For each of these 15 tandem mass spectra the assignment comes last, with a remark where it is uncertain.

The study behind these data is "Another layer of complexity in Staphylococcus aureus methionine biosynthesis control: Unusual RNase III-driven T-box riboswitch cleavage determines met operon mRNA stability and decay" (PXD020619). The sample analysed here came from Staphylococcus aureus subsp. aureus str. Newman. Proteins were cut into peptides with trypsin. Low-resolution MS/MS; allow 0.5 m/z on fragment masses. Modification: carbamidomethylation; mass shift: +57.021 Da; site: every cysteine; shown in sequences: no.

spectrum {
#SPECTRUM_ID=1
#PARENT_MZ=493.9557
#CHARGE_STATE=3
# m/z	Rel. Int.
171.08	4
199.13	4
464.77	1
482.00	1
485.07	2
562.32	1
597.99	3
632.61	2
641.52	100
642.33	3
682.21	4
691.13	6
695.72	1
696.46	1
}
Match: VVSALEIILTEHR
Est. probability: 0.90
Chemical formula: C66H114N18O20; Calculated monoisotopic mass: 1478.8457 Da; Error: -0.3 ppm; Backbone bonds with an ion: 3 of 12; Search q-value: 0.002; Measured neutral mass: 1478.845 Da; Specificity: one end was not made by the enzyme; Order not fixed by the main ion series: A4-R13
Fragment matches:
y10(2+)	597.99
y11(2+)	641.52
y12(2+)	691.13
b2	199.13
y11-H2O(2+)	632.61
a2	171.08

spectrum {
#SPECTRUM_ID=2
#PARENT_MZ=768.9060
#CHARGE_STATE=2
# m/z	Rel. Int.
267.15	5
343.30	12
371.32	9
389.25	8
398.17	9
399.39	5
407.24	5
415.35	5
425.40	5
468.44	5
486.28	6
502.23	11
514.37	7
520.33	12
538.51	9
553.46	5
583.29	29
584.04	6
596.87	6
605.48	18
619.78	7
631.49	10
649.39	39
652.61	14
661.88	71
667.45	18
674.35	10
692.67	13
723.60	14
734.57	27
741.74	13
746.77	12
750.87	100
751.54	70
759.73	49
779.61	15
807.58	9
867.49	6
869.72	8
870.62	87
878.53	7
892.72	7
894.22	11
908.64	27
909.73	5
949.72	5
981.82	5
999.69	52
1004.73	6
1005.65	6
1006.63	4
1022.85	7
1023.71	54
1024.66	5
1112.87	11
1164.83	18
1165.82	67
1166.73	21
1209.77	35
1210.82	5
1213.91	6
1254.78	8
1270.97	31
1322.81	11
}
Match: EHGTIEPGTFVALR[Label:13C(6)15N(4)]
Est. probability: 0.85
Chemical formula: C62[13C]6H107N15[15N]4O21; Calculated monoisotopic mass: 1535.7972 Da; Error: +0.2 ppm; Backbone bonds with an ion: 6 of 13; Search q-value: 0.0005; Measured neutral mass: 1535.797 Da; Order not fixed by the main ion series: E1-H2, P7-F10, V11-R14
Fragment matches:
y4	468.44
y8	870.62
y9	999.69
y10	1112.87
y11	1213.91
y12	1270.97
b2	267.15
b4	425.40
b5	538.51
b6	667.45
y9-H2O	981.82
b4-H2O	407.24
b5-H2O	520.33
b6-H2O	649.39
p-H2O(2+)	759.73

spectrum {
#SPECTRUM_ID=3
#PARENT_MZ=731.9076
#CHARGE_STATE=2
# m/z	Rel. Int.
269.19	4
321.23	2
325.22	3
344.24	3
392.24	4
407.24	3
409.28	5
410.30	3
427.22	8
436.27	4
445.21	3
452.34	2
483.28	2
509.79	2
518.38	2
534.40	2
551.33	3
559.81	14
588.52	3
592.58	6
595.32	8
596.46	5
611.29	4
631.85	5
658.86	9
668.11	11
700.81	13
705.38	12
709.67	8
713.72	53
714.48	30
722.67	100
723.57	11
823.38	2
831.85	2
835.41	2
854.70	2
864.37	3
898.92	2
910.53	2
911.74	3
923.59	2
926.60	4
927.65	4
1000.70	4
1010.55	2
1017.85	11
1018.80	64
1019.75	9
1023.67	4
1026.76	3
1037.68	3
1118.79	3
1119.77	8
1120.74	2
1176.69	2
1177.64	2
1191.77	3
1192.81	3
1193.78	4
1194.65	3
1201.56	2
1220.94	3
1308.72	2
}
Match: GANTTPETVSLTK[Label:13C(6)15N(2)]K[Label:13C(6)15N(2)]
Est. probability: 0.99
Chemical formula: C49[13C]12H107N13[15N]4O23; Calculated monoisotopic mass: 1461.8010 Da; Error: -0.2 ppm; Backbone bonds with an ion: 7 of 13; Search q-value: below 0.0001; Measured neutral mass: 1461.801 Da; Order not fixed by the main ion series: G1-A2, P6-V9, S10-L11, T12-K13
Fragment matches:
y3	392.24
y5	592.58
y9	1018.80
y10	1119.77
y11	1220.94
y12(2+)	668.11
b4	344.24
b5	445.21
b13	1308.72
y9-H2O	1000.70
y12-H2O(2+)	658.86
b5-H2O	427.22
p-H2O(2+)	722.67
y9 isotope	1019.75
y10 isotope	1120.74

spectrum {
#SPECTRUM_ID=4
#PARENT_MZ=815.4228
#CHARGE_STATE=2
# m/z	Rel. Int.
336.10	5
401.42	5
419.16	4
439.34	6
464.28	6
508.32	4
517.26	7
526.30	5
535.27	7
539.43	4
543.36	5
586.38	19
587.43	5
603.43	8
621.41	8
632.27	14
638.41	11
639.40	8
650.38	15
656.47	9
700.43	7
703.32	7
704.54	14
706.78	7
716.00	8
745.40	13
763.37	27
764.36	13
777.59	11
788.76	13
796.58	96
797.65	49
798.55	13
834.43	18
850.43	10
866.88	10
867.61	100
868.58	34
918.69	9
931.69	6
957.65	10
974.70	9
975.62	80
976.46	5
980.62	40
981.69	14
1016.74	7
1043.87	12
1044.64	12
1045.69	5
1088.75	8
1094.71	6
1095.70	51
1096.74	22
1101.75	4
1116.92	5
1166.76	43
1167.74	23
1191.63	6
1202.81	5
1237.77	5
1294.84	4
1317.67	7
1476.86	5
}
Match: YGDGAADIAPIFGLNK[Label:13C(6)15N(2)]
Est. probability: 0.99
Chemical formula: C68[13C]6H112N16[15N]2O23; Calculated monoisotopic mass: 1628.8290 Da; Error: +1.3 ppm; Backbone bonds with an ion: 9 of 15; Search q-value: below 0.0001; Measured neutral mass: 1628.831 Da; Order not fixed by the main ion series: Y1-D3, P10-I11, G13-K16
Fragment matches:
y4	439.34
y5	586.38
y7	796.58
y8	867.61
y9	980.62
y10	1095.70
y11	1166.76
y12	1237.77
y13	1294.84
b3	336.10
b5	464.28
b6	535.27
b7	650.38
b8	763.37
b9	834.43
b12	1191.63
y10-H2O(2+)	539.43
b6-H2O	517.26
b7-H2O	632.27
b8-H2O	745.40
y5 isotope	587.43
b8 isotope	764.36
y7 isotope	797.65
y8 isotope	868.58
y9 isotope	981.69
y10 isotope	1096.74
y11 isotope	1167.74

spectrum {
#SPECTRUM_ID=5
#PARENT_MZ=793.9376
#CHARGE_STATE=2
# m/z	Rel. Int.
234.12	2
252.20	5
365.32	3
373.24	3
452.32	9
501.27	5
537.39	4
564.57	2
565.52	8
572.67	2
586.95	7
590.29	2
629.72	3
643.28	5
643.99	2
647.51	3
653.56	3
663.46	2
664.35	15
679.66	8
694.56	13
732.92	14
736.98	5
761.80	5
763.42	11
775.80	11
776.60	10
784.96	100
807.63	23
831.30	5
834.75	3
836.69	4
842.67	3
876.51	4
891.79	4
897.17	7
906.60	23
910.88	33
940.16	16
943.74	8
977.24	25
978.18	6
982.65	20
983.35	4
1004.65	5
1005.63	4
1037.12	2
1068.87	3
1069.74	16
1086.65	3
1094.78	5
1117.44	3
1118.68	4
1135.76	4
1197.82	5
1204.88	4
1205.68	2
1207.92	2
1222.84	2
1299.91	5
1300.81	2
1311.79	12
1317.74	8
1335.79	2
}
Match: QFNQYVLEISLPK[Label:13C(6)15N(2)]
Est. probability: 0.99
Chemical formula: C68[13C]6H115N15[15N]2O21; Calculated monoisotopic mass: 1585.8595 Da; Error: +0.7 ppm; Backbone bonds with an ion: 10 of 12; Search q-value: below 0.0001; Measured neutral mass: 1585.861 Da; Order not fixed by the main ion series: Q1-F2, P12-K13
Fragment matches:
y2	252.20
y3	365.32
y4	452.32
y5	565.52
y6	694.56
y7	807.63
y8	906.60
y9	1069.74
y10	1197.82
y11	1311.79
b9	1135.76
b10	1222.84
b11	1335.79
y2-H2O	234.12
b3-NH3	373.24
b4-NH3	501.27
b5-H2O	663.46
b5-NH3	664.35
b6-NH3	763.42
b7-NH3	876.51
b8-H2O	1004.65
b9-NH3	1118.68
b11-H2O	1317.74
p-H2O(2+)	784.96

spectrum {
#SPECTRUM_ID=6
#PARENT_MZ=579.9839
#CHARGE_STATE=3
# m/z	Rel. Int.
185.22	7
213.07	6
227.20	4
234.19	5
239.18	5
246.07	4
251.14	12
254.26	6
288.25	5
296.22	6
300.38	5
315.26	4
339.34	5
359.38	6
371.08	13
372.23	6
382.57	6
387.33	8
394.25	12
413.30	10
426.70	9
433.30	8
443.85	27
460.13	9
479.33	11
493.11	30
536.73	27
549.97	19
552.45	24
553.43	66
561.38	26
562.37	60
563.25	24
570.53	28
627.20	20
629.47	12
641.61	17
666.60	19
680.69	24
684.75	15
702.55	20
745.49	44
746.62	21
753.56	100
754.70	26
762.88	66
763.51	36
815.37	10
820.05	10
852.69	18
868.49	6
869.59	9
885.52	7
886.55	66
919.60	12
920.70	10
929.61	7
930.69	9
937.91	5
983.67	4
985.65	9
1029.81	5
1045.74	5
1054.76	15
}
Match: IVEEVMNAVSIPVMAK[Label:13C(6)15N(2)]
Est. probability: 0.90
Chemical formula: C70[13C]6H132N16[15N]2O23S2; Calculated monoisotopic mass: 1736.9296 Da; Error: +0.1 ppm; Backbone bonds with an ion: 6 of 15; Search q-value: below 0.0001; Measured neutral mass: 1736.930 Da; Order not fixed by the main ion series: I1-V2, E3-V5, M6-A8, P12-K16
Fragment matches:
y5	553.43
y6	666.60
y7	753.56
y8	852.69
y14(2+)	763.51
b5	570.53
b8	886.55
b8(2+)	443.85
b9	985.65
y3-H2O	339.34
b5-H2O	552.45
b8-H2O	868.49
a2	185.22
y7 isotope	754.70

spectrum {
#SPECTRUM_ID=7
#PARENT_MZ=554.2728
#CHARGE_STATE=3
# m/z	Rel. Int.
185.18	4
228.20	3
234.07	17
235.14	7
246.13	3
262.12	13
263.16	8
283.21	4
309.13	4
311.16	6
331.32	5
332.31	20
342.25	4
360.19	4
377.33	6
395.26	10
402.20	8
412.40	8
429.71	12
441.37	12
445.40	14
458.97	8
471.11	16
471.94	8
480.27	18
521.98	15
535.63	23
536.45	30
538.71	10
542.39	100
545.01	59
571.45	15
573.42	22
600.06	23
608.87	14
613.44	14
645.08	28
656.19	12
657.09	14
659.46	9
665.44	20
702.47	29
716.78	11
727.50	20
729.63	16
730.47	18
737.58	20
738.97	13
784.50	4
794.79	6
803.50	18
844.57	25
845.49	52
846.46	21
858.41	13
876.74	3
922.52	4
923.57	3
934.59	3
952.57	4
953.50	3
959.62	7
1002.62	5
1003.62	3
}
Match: R[Label:13C(6)15N(4)]VESMNMTEQIFR[Label:13C(6)15N(4)]
Est. probability: 0.99
Chemical formula: C56[13C]12H113N13[15N]8O22S2; Calculated monoisotopic mass: 1659.7976 Da; Error: -0.6 ppm; Backbone bonds with an ion: 9 of 12; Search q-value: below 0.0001; Measured neutral mass: 1659.797 Da; Order not fixed by the main ion series: R1-E3, S4-M5
Fragment matches:
y1	185.18
y2	332.31
y3	445.40
y4	573.42
y5	702.47
y6	803.50
y7	934.59
b3	395.26
b5	613.44
b6	727.50
b7	858.41
b7(2+)	429.71
b8	959.62
b8(2+)	480.27
b9(2+)	545.01
b10(2+)	608.87
b11(2+)	665.44
y7-H2O(2+)	458.97
b3-H2O	377.33
b10-H2O(2+)	600.06
b12(2+) or y12-H2O(2+)	738.97

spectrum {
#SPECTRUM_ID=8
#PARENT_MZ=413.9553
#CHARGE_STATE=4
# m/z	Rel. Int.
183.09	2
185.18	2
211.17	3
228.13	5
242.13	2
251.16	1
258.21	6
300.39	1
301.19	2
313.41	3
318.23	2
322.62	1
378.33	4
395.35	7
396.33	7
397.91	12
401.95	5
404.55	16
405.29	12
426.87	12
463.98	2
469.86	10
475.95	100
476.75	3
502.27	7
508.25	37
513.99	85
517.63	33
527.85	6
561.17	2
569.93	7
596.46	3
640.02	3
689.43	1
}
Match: LNFSHGSHEEHK[Label:13C(6)15N(2)]GR[Label:13C(6)15N(4)]
Est. probability: 0.99
Chemical formula: C57[13C]12H103N19[15N]6O22; Calculated monoisotopic mass: 1651.7934 Da; Error: -0.8 ppm; Backbone bonds with an ion: 7 of 13; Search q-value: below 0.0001; Measured neutral mass: 1651.792 Da; Order not fixed by the main ion series: G6-E10, K12-R14
Fragment matches:
y3	378.33
y4(2+)	258.21
y9(2+)	527.85
y10(2+)	596.46
y10(3+)	397.91
y11(2+)	640.02
y11(3+)	426.87
y12(3+)	475.95
y13(3+)	513.99
b2	228.13
b10(2+)	569.93
b2-NH3	211.17

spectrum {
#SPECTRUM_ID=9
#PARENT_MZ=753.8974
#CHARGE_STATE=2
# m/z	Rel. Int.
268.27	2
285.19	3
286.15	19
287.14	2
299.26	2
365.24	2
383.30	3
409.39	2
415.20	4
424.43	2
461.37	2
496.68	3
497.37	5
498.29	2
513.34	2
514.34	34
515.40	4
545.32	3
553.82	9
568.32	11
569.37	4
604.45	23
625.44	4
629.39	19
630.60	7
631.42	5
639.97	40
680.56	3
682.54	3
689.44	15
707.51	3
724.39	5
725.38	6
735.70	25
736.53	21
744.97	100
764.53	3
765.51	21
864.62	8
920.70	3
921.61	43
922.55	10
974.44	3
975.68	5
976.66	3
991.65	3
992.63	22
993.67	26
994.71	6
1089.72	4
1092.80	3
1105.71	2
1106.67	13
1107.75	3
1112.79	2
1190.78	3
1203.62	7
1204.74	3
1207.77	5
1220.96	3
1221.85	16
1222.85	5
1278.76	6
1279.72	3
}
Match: EVATNAGVK[Label:13C(6)15N(2)]DVETR[Label:13C(6)15N(4)]
Est. probability: 0.99
Chemical formula: C49[13C]12H105N13[15N]6O24; Calculated monoisotopic mass: 1505.7805 Da; Error: -0.1 ppm; Backbone bonds with an ion: 12 of 13; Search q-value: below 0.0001; Measured neutral mass: 1505.780 Da; Order not fixed by the main ion series: T13-R14
Fragment matches:
y2	286.15
y3	415.20
y4	514.34
y5	629.39
y6	765.51
y7	864.62
y8	921.61
y9	992.63
y10	1106.67
y10(2+)	553.82
y11	1207.77
y11(2+)	604.45
y12	1278.76
y12(2+)	639.97
y13(2+)	689.44
b10	993.67
b11	1092.80
b12	1221.85
y2-H2O	268.27
y10-NH3	1089.72
y11-NH3	1190.78
b4-H2O	383.30
b6-H2O	568.32
b7-H2O	625.44
b8-H2O	724.39
b8-NH3	725.38
b12-H2O	1203.62
p-H2O(2+)	744.97
y8 isotope	922.55
b10 isotope	994.71
y10 isotope	1107.75
b12 isotope	1222.85
y12 isotope	1279.72

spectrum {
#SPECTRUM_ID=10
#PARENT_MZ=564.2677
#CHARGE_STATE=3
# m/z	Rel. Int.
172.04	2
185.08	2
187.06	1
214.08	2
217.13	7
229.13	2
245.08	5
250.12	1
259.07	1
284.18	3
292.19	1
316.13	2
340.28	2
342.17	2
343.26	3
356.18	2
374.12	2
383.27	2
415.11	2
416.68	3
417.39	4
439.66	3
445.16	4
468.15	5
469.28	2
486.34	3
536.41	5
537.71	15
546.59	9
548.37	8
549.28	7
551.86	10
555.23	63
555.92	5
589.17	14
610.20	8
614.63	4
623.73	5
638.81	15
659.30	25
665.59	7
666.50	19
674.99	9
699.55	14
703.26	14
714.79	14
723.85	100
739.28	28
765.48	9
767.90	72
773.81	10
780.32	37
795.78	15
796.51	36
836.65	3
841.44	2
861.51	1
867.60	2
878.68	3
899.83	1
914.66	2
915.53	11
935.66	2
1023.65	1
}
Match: MLEAQFFTDTGQHR[Label:13C(6)15N(4)]
Est. probability: 0.99
Chemical formula: C67[13C]6H109N17[15N]4O23S; Calculated monoisotopic mass: 1689.7809 Da; Error: +0.2 ppm; Backbone bonds with an ion: 5 of 13; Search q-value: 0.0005; Measured neutral mass: 1689.781 Da; Order not fixed by the main ion series: Q5-F6, F7-R14
Fragment matches:
y8(2+)	486.34
y10(2+)	623.73
y11(2+)	659.30
y12(2+)	723.85
y13(2+)	780.32
b2	245.08
b3	374.12
b4	445.16
y12-H2O(2+)	714.79
b5-H2O	555.23
b6-NH3	703.26
a2	217.13

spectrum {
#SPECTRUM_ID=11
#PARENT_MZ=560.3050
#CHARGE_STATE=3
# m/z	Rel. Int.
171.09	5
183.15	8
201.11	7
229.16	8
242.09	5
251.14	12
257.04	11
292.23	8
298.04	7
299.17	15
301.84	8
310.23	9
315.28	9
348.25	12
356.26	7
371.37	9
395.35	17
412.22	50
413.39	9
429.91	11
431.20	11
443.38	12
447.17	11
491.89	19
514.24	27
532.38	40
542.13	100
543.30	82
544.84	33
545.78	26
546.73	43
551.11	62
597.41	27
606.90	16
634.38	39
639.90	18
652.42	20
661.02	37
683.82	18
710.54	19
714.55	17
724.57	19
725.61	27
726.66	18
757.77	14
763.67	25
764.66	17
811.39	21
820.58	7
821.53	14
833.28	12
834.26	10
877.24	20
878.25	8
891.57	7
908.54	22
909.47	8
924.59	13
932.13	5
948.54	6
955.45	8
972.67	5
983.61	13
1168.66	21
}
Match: IAQVNAVDLDEVLNR[Label:13C(6)15N(4)]
Est. probability: 0.99
Chemical formula: C65[13C]6H121N17[15N]4O25; Calculated monoisotopic mass: 1677.8925 Da; Error: +0.4 ppm; Backbone bonds with an ion: 7 of 14; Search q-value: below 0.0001; Measured neutral mass: 1677.893 Da; Order not fixed by the main ion series: I1-Q3, V4-A6, D10-E11, V12-L13, N14-R15
Fragment matches:
y2	299.17
y8	983.61
y9(2+)	542.13
y12(2+)	683.82
b6	597.41
b8	811.39
b9	924.59
b11	1168.66
b4-NH3 or y3-NH3	395.35
y3 or b4	412.22
y11(2+) or b12(2+)	634.38

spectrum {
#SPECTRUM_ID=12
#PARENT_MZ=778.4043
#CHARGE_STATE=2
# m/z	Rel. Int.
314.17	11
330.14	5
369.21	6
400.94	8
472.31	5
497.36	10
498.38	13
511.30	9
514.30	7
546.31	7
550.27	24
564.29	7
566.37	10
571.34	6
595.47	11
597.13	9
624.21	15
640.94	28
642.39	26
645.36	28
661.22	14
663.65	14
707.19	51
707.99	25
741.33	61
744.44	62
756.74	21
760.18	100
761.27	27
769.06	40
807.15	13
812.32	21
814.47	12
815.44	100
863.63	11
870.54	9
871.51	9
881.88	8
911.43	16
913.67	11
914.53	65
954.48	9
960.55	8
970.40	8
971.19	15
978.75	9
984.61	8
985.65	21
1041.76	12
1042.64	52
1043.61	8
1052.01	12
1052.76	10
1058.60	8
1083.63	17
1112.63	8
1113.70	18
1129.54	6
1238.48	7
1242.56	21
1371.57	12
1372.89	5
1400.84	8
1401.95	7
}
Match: IAEEAGAVAVM[Oxidation]ALER[Label:13C(6)15N(4)]
Est. probability: 0.99
Chemical formula: C59[13C]6H112N14[15N]4O23S; Calculated monoisotopic mass: 1554.7951 Da; Error: -0.7 ppm; Backbone bonds with an ion: 9 of 14; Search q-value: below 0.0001; Measured neutral mass: 1554.794 Da; Order not fixed by the main ion series: I1-E4, L13-R15
Fragment matches:
y4	498.38
y5	645.36
y6	744.44
y7	815.44
y8	914.53
y9	985.65
y10	1042.64
y11	1113.70
b5	514.30
b6	571.34
b7	642.39
b8	741.33
b9	812.32
b10	911.43
b11	1058.60
b12	1129.54
b7-H2O	624.21
b12-NH3	1112.63
y2 or b3	314.17
y12 or b13	1242.56
y13 or b14	1371.57
p-H2O(2+)	769.06
y10 isotope	1043.61

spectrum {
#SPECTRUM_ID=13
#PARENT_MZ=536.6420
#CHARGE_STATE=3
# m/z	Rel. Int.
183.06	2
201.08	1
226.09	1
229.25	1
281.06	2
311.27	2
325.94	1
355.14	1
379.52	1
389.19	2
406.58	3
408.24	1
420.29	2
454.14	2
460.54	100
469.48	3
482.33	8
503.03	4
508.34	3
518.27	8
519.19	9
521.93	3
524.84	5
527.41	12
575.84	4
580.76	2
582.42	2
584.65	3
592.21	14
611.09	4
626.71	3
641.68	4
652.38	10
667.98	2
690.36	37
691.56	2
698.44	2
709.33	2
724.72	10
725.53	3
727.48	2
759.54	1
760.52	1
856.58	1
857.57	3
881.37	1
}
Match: EVPVGYANNFLLK[Label:13C(6)15N(2)]K[Label:13C(6)15N(2)]
Est. probability: 0.70
Measured neutral mass: 1606.904 Da
Fragment matches:
y10(2+)	592.21
y12(2+)	690.36
y12(3+)	460.54
b5 or y8(2+)	482.33

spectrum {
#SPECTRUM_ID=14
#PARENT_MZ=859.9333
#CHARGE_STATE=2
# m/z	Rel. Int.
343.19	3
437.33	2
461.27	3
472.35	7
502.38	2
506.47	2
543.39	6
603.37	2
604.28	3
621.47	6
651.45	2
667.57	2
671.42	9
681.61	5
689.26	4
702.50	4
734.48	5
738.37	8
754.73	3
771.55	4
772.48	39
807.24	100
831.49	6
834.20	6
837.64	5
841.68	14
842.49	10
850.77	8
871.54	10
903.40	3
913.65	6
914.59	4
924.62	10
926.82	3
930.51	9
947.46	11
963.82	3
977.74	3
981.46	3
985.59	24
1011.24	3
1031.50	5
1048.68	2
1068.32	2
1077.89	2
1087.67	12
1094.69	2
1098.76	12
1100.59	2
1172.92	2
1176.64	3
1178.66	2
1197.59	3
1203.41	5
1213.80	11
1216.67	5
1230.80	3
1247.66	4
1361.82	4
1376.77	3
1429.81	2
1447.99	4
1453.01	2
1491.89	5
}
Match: LNDYDLNVTQATVSR[Label:13C(6)15N(4)]
Est. probability: 0.99
Chemical formula: C66[13C]6H117N17[15N]4O27; Calculated monoisotopic mass: 1717.8510 Da; Error: +0.6 ppm; Backbone bonds with an ion: 10 of 14; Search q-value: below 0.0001; Measured neutral mass: 1717.852 Da; Order not fixed by the main ion series: L1-N2, T12-R15
Fragment matches:
y4	472.35
y5	543.39
y6	671.42
y7	772.48
y8	871.54
y9	985.59
y10	1098.76
y11	1213.80
y12	1376.77
y13	1491.89
b3	343.19
b6	734.48
b8	947.46
b9	1048.68
b10	1176.64
b11	1247.66
b5-H2O	603.37
b5-NH3	604.28
b7-NH3	831.49
b8-NH3	930.51
b9-NH3	1031.50
b13-H2O	1429.81

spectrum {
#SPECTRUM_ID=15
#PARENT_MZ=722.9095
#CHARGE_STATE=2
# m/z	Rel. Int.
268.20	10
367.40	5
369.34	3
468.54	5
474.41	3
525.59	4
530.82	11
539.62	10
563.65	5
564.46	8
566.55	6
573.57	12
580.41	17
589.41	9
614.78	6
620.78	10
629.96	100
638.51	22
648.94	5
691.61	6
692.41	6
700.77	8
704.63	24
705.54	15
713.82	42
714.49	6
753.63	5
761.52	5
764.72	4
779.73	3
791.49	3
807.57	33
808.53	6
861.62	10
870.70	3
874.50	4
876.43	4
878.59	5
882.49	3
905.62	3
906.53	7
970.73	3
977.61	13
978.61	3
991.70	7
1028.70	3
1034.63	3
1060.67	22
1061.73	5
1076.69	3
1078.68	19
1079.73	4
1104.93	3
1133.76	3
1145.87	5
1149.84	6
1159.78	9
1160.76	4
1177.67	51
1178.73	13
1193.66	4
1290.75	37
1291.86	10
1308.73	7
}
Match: GEIPR[Label:13C(6)15N(4)]EDVATVLK[Label:13C(6)15N(2)]
Est. probability: 0.65
Runners-up: GEIPR[Label:13C(6)15N(4)]EDVATVIK[Label:13C(6)15N(2)], probability 0.35
Measured neutral mass: 1443.804 Da
Fragment matches for the first candidate:
y2	268.20
y3	367.40
y4	468.54
y6	638.51
y7	753.63
y8	882.49
y10	1145.87
y10(2+)	573.57
y11(2+)	629.96
b6	692.41
b7	807.57
b8	906.53
b9	977.61
b10	1078.68
b11	1177.67
b11(2+)	589.41
b12	1290.75
y10-H2O(2+)	564.46
b10-H2O	1060.67
b11-H2O	1159.78
b11-H2O(2+)	580.41
a4	369.34
a8	878.59
p-H2O(2+)	713.82
b7 isotope	808.53
b9 isotope	978.61
b10 isotope	1079.73
b11 isotope	1178.73
b12 isotope	1291.86